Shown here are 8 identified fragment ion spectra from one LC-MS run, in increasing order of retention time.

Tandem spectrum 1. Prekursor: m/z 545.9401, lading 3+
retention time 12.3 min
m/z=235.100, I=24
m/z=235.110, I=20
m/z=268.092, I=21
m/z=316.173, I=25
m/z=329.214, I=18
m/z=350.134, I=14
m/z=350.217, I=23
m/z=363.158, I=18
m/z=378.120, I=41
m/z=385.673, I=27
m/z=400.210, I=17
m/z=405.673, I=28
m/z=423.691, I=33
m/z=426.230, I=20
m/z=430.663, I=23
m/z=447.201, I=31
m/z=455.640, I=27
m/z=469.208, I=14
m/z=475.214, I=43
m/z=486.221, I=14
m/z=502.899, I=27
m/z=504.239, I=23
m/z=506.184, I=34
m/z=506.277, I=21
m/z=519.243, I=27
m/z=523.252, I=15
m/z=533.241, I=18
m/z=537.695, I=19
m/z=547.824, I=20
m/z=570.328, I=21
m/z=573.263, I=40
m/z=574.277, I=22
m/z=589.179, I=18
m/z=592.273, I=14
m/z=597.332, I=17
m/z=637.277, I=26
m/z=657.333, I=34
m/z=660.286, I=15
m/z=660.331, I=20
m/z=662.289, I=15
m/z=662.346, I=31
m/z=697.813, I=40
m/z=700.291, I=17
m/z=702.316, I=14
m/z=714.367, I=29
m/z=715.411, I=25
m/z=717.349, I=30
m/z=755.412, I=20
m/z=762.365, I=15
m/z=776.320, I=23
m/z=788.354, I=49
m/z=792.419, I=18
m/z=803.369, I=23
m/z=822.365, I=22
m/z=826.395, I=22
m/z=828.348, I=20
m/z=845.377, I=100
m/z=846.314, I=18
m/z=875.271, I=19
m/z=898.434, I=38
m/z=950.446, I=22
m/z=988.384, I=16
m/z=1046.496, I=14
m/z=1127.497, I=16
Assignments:
m/z 573.26: y5
m/z 788.35: y7 +SQ
m/z 845.38: y8 +G
m/z 523.25: y10 2+ +SL
m/z 697.81: y13 2+ +SFD
m/z 329.21: b3 +IKS
m/z 469.21: y4-NH3
m/z 235.11: y4-NH3 2+
m/z 385.67: y7-H2O 2+
m/z 828.35: y8-NH3
m/z 574.28: b5-NH3
m/z 660.33: b6-H2O
m/z 1046.50: b10-NH3
m/z 350.13: internal SFD
Best match: IKSFDSLGSQSSHSR
P(correct): 0.90
Chemical formula: C68H110N22O25 | Calculated mass: 1634.8012 Da | Precursor error: -1.7 ppm | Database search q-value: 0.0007 | Protein's organism: Rattus norvegicus | Measured neutral mass: 1634.798 Da | Residues whose order the peaks leave open: I1-K2, F4-D5, S6-L7, S9-Q10, S11-R15

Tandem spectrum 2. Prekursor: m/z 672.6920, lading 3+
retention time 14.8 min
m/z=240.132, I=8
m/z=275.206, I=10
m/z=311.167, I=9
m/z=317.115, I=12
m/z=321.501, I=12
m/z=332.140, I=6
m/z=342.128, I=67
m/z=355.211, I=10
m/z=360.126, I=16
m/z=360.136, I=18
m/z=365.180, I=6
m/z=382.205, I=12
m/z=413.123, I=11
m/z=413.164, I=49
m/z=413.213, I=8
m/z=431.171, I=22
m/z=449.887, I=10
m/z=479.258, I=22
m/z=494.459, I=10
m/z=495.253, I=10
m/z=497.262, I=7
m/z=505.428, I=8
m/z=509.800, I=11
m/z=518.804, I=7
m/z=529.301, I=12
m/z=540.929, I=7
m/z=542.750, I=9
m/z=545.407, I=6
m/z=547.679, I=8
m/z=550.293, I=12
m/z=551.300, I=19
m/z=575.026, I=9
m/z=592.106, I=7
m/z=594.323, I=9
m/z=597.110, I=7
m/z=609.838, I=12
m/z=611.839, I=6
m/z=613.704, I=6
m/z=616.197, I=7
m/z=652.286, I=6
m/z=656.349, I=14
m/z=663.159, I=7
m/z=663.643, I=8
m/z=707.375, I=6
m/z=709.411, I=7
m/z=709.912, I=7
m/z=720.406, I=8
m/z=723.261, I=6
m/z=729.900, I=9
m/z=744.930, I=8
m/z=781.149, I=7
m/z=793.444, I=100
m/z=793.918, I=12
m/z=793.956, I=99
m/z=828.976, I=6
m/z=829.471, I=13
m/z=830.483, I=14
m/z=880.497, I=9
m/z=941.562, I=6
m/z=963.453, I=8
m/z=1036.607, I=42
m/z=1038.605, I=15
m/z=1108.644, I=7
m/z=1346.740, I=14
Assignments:
m/z 275.21: y2 +KK
m/z 1036.61: y10
m/z 518.80: y10 2+
m/z 709.41: y15 2+
m/z 744.93: y16 2+ +A
m/z 793.44: y17 2+ +P
m/z 828.98: y18 2+ +A
m/z 360.14: b3 +[+42.0106]-SET
m/z 431.17: b4 +A
m/z 509.80: y10-H2O 2+
m/z 342.13: b3-H2O
m/z 413.16: b4-H2O
m/z 652.29: b7-H2O
m/z 332.14: a3
m/z 240.13: internal APA
m/z 311.17: internal APAA
m/z 479.26: internal PAAPAA
m/z 594.32: internal PPAEKA
m/z 709.91: y15 2+ isotope
Best match: [+42.0106]-SETAPAAPAAAPPAEKAPAKK
P(correct): 0.90
Chemical formula: C89H146N24O29 | Calculated mass: 2015.0688 Da | Precursor error: -7.2 ppm | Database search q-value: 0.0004 | Protein's organism: Rattus norvegicus | Measured neutral mass: 2015.054 Da | Residues whose order the peaks leave open: S1-T3, A7-A11, P12-A19

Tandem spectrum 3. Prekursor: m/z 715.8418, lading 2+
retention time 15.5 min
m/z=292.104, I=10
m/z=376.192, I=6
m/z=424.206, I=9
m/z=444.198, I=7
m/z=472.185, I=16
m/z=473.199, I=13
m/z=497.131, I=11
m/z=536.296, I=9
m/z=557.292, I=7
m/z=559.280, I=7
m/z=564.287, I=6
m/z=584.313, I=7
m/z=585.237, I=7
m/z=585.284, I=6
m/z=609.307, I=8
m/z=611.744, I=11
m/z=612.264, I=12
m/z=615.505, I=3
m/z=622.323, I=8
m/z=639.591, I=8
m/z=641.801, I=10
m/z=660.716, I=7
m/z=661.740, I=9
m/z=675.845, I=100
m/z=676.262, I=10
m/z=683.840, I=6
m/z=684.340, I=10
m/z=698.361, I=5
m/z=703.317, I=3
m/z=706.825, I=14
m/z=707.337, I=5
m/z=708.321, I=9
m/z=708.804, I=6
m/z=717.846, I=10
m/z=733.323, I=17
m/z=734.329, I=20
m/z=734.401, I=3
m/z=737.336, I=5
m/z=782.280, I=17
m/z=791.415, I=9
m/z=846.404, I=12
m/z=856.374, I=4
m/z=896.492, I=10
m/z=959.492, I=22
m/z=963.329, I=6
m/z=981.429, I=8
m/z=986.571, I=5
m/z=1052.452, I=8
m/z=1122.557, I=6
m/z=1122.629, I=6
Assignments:
m/z 733.32: y6
m/z 846.40: y7 +I
m/z 959.49: y8 +I
m/z 1122.56: y9 +Y
m/z 472.19: b4
m/z 585.28: b5 +I
m/z 698.36: b6 +I
m/z 292.10: b3-NH3
m/z 444.20: a4
m/z 683.84: prec-CH4SO 2+
m/z 706.83: prec-H2O 2+
m/z 707.34: prec-NH3 2+
Best match: NGHYIIPQM[+15.9949]ADR
P(correct): 0.90
Chemical formula: C61H95N19O19S | Calculated mass: 1429.6772 Da | Precursor error: -5.7 ppm | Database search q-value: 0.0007 | Protein's organism: Rattus norvegicus | Measured neutral mass: 1429.669 Da | Residues whose order the peaks leave open: N1-H3, P7-R12

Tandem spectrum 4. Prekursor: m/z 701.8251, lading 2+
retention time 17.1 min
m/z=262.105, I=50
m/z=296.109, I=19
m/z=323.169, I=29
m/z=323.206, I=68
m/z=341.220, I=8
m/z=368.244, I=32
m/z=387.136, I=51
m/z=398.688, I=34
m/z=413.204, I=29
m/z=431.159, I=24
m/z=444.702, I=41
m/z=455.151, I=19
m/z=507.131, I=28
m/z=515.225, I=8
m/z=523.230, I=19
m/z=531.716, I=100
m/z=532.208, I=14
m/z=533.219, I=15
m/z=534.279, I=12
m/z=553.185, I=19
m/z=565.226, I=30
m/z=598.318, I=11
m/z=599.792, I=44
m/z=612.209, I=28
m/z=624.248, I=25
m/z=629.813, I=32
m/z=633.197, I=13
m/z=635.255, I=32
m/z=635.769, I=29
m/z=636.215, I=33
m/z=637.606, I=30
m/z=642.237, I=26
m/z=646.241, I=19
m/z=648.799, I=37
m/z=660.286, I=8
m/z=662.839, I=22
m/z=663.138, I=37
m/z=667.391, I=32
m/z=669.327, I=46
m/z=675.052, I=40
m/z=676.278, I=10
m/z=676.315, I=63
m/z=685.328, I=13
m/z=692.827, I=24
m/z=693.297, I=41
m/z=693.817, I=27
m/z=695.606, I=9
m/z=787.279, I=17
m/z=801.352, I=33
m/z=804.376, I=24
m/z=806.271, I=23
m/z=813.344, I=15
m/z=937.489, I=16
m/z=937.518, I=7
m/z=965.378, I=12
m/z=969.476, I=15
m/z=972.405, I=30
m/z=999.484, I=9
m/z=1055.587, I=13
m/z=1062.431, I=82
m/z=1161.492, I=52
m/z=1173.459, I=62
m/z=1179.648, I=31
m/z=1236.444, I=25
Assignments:
m/z 676.32: y6
m/z 965.38: y8 +C[+57.0215]E
m/z 1062.43: y9 +P
m/z 531.72: y9 2+
m/z 1161.49: y10 +V
m/z 341.22: b3 +QIV
m/z 323.21: b3-H2O
m/z 692.83: prec-H2O 2+
m/z 693.30: prec-NH3 2+
Best match: QIVPC[+57.0215]EPSSEEK
P(correct): 0.90
Chemical formula: C58H95N15O23S | Calculated mass: 1401.6446 Da | Precursor error: -6.4 ppm | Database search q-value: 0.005 | Measured neutral mass: 1401.636 Da | Residues whose order the peaks leave open: Q1-I2, C5-E6, P7-K12

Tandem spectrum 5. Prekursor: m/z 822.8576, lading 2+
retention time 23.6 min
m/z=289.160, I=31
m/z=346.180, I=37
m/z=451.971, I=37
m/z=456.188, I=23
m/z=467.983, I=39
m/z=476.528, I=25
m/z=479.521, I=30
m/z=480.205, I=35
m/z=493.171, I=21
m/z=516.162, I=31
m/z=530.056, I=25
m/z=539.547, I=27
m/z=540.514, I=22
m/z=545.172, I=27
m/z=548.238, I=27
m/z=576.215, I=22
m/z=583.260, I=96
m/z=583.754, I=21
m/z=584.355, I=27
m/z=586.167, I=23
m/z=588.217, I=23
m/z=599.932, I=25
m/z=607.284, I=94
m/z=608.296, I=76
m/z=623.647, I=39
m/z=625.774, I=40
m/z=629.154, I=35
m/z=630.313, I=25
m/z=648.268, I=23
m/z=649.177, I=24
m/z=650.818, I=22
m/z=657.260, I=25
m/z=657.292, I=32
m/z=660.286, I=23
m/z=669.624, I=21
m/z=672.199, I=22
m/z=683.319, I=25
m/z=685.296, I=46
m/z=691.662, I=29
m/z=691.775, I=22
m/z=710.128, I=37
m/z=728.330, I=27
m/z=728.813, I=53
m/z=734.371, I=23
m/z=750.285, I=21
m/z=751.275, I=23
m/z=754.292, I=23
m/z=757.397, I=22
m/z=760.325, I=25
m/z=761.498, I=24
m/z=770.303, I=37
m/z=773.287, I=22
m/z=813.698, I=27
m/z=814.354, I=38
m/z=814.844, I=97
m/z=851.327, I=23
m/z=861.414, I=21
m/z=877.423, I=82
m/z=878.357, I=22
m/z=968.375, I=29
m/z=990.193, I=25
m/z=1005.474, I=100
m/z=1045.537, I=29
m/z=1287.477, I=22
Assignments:
m/z 289.16: y3 +GGR
m/z 346.18: y4 +G
m/z 607.28: y7 +GGF
m/z 877.42: y11
m/z 1005.47: y12 +Q
m/z 583.26: y13 2+ +C[+57.0215]
m/z 685.30: y15 2+ +GF
m/z 728.81: y16 2+ +S
m/z 480.21: b5
m/z 648.27: y14-NH3 2+
m/z 750.29: b7-H2O
m/z 751.28: b7-NH3
m/z 814.35: prec-NH3 2+
Best match: STSGFC[+57.0215]QGGGVGGFGGGR
P(correct): 0.90
Chemical formula: C67H101N23O24S | Calculated mass: 1643.7111 Da | Precursor error: -6.3 ppm | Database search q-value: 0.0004 | Measured neutral mass: 1643.701 Da | Residues whose order the peaks leave open: S1-T2, G4-F5, G8-V11, G12-F14, G16-R18

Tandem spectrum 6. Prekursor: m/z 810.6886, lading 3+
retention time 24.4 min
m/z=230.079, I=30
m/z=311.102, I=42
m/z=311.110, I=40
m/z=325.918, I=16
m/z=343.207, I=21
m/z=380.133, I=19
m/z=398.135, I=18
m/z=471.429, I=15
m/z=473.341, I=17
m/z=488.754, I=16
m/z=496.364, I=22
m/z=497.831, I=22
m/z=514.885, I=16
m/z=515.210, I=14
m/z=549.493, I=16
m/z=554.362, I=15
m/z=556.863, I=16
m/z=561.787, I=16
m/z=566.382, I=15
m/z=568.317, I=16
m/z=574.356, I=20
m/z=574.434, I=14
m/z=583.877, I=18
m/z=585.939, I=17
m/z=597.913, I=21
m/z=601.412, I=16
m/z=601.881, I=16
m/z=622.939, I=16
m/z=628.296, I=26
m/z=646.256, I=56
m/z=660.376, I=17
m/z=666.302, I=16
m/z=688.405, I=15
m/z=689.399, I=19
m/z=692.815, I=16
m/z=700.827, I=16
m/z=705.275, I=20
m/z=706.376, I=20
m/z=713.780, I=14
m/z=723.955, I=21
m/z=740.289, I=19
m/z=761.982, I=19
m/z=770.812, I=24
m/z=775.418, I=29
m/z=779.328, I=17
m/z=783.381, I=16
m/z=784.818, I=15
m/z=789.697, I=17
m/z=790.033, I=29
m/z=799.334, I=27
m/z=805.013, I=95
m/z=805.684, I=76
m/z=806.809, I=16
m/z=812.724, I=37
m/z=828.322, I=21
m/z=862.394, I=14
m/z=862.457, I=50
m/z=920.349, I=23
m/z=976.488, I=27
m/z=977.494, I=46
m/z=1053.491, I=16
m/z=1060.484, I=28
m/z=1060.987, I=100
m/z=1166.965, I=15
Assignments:
m/z 574.36: y5
m/z 688.41: y6 +N
m/z 775.42: y7 +S
m/z 862.46: y8 +S
m/z 976.49: y9 +N
m/z 488.75: y9 2+
m/z 1060.48: y19 2+
m/z 311.11: b2 +YM[+15.9949]
m/z 398.14: b3 +S
m/z 646.26: b5 +FT
m/z 784.82: b13 2+
m/z 828.32: b14 2+ +S
m/z 380.13: b3-H2O
m/z 515.21: b9-H2O 2+
m/z 920.35: b16-NH3 2+
m/z 805.01: prec-NH3 3+
Best match: YM[+15.9949]SFTDKSAEDYNSSNTLNVK
P(correct): 0.90
Chemical formula: C103H156N26O40S | Calculated mass: 2429.0693 Da | Precursor error: -10.4 ppm | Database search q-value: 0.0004 | Protein's organism: Rattus norvegicus | Measured neutral mass: 2429.044 Da | Residues whose order the peaks leave open: Y1-M2, F4-T5, D6-Y12, T17-K21

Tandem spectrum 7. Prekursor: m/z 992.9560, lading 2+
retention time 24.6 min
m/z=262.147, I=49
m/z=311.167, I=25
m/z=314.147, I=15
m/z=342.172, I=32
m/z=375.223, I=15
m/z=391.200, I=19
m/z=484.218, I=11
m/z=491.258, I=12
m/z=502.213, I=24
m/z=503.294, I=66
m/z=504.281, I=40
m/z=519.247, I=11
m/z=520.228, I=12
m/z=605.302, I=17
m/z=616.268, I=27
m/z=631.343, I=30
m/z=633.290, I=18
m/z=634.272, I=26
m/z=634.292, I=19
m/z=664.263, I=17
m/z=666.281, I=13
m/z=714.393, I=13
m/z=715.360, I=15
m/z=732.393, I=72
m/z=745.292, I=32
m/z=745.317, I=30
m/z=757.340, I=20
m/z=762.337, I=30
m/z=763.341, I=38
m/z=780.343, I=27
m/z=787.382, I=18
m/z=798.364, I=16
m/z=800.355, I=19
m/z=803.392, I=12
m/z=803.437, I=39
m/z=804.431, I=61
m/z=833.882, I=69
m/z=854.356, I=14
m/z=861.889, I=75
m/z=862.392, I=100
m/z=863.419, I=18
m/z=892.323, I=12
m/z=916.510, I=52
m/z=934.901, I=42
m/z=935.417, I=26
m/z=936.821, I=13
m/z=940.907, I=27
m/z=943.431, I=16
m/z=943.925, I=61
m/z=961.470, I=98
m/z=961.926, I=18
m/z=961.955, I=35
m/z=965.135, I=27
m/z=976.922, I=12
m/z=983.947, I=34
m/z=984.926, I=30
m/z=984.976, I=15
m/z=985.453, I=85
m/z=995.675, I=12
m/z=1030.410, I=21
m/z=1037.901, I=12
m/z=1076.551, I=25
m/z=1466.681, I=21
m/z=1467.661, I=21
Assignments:
m/z 262.15: y2 +SR
m/z 503.29: y4 +QL
m/z 631.34: y5 +Q
m/z 732.39: y6 +T
m/z 803.44: y7 +A
m/z 916.51: y8 +L
m/z 1076.55: y9 +C[+57.0215]
m/z 1466.68: y12 +NEM[+15.9949]
m/z 861.89: y15 2+ +GAQ
m/z 943.43: y16 2+ +Y
m/z 391.20: b4
m/z 519.25: b5 +Q
m/z 633.29: b6 +N
m/z 762.34: b7 +E
m/z 714.39: y6-H2O
m/z 715.36: y6-NH3
m/z 934.90: y16-NH3 2+
m/z 616.27: b6-NH3
m/z 745.32: b7-NH3
m/z 491.26: a5
m/z 605.30: a6
m/z 983.95: prec-H2O 2+
m/z 862.39: y15 2+ isotope
Best match: VYGAQNEM[+15.9949]C[+57.0215]LATQQLSR
P(correct): 0.99
Chemical formula: C81H133N25O29S2 | Calculated mass: 1983.9142 Da | Precursor error: -8.5 ppm | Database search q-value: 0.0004 | Protein's organism: Rattus norvegicus | Measured neutral mass: 1983.897 Da | Residues whose order the peaks leave open: G3-A4, Q14-L15, S16-R17

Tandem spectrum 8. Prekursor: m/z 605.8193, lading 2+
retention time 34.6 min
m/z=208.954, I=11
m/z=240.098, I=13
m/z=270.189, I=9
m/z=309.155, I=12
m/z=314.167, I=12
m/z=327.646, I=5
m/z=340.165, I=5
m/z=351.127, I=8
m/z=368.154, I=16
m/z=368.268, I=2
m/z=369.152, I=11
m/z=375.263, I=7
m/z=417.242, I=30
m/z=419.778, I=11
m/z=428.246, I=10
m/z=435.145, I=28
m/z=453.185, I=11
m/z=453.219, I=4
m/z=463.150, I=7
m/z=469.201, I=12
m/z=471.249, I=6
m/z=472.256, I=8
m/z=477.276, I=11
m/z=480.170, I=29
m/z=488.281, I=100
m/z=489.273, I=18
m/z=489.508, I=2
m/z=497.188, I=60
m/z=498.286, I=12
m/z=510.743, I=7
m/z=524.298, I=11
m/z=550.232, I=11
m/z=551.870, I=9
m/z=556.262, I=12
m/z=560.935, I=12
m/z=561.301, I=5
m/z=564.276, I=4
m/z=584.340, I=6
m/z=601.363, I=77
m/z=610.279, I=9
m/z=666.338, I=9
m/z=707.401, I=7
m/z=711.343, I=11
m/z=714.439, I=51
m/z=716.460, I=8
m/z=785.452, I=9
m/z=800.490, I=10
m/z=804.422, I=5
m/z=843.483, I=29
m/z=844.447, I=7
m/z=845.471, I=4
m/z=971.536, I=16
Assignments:
m/z 417.24: y3 +ELR
m/z 488.28: y4 +A
m/z 601.36: y5 +I
m/z 714.44: y6 +L
m/z 843.48: y7 +E
m/z 971.54: y8 +Q
m/z 240.10: b2 +[-17.0265]-QQ
m/z 368.15: b3 +Q
m/z 497.19: b4 +E
m/z 610.28: b5 +L
m/z 270.19: y2-H2O
m/z 471.25: y4-NH3
m/z 584.34: y5-NH3
m/z 477.28: y8-H2O 2+
m/z 351.13: b3-NH3
m/z 480.17: b4-NH3
m/z 340.17: a3
m/z 469.20: a4
m/z 314.17: internal IAE
Best match: [-17.0265]-QQQELIAELR
P(correct): 0.99
Chemical formula: C52H87N15O18 | Calculated mass: 1209.6354 Da | Precursor error: -9.3 ppm | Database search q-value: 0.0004 | Measured neutral mass: 1209.624 Da | Residues whose order the peaks leave open: Q1-Q2, E8-R10

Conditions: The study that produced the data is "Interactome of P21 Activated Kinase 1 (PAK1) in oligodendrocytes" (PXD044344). Species: Rattus norvegicus. Conditions of this sample: material: primary oligodendrocyte culture cells; treatment: anti-PAK1 immunoprecipitation; time: 4 days in vitro; extract: PAK1 immunoprecipitate, in-gel trypsin digest. Protein digestion was performed with trypsin. The mass spectrometer used for acquisition was timsTOF Pro.